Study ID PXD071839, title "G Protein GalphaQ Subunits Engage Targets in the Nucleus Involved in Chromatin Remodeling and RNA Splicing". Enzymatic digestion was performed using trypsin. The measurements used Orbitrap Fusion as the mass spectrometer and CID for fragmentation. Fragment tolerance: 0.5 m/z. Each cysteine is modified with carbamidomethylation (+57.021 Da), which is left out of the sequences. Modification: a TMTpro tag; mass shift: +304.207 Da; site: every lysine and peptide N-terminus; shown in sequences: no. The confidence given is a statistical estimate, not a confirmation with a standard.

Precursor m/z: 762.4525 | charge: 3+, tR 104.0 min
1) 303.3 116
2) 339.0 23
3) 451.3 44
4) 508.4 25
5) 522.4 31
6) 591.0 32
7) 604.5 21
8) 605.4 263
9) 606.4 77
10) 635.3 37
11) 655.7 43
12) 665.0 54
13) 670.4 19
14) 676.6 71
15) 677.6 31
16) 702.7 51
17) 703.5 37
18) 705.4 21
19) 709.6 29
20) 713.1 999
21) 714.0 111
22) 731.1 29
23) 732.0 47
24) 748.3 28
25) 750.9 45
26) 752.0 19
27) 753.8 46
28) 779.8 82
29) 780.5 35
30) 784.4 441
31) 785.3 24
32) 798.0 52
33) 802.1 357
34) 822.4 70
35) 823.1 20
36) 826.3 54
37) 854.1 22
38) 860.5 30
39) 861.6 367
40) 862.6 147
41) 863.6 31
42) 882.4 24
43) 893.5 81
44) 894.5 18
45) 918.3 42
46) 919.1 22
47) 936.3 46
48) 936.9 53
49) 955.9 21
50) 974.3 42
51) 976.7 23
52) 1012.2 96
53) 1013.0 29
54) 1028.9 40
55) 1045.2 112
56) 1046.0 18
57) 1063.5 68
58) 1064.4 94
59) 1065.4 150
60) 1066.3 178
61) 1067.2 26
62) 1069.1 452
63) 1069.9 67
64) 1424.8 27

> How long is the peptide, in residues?
12 residues.

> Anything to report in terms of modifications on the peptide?
None.

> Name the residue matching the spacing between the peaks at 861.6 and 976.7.
The gap is 115.1, which matches aspartate (D), residue mass 115.0.

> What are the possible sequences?
AQLMKEDPELAK
Confidence: near certain, 98%
Next best: n/a

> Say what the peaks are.
ion	m/z
y1	451.3
y2	522.4
b5²⁺	591.0
y3	635.3
b6²⁺	655.7
b7²⁺	713.1
b4	748.3
y5	861.6
y5 M+1	862.6
y6	976.7
b7	1424.8

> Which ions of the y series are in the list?
y1, y2, y3, y5 and y6.

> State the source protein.
E3 ubiquitin-protein ligase TRIP12 (TRIP12, Q14669), residues 821 to 832.

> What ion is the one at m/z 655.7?
What appears at m/z 655.7 is b6²⁺, namely the first 6 residues (AQLMKE), charge 2+.

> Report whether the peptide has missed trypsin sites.
1 (after K5).